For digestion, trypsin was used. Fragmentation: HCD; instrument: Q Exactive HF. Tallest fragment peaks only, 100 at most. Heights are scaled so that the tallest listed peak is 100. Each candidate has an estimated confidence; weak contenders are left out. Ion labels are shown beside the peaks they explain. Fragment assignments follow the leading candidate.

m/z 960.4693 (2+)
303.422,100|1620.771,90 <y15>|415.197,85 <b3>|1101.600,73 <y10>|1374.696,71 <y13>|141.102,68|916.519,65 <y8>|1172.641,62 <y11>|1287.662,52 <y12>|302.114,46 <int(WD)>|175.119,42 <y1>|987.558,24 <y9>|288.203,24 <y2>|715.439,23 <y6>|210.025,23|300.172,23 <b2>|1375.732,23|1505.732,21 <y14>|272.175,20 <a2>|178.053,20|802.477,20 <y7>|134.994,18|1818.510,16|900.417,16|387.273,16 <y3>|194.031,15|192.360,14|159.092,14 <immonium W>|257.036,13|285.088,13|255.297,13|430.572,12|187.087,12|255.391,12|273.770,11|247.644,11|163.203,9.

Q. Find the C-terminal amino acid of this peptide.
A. Arginine (R)

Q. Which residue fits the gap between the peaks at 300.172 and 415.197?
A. Between the peaks lies a gap of 115.025, matching aspartate (D), for which the residue mass is 115.027.

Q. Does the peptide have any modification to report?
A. No, nothing to report.

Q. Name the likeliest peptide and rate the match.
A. {"IWDMSDANANSSQLVLR": "99%"}

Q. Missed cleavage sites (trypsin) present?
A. The peptide contains none.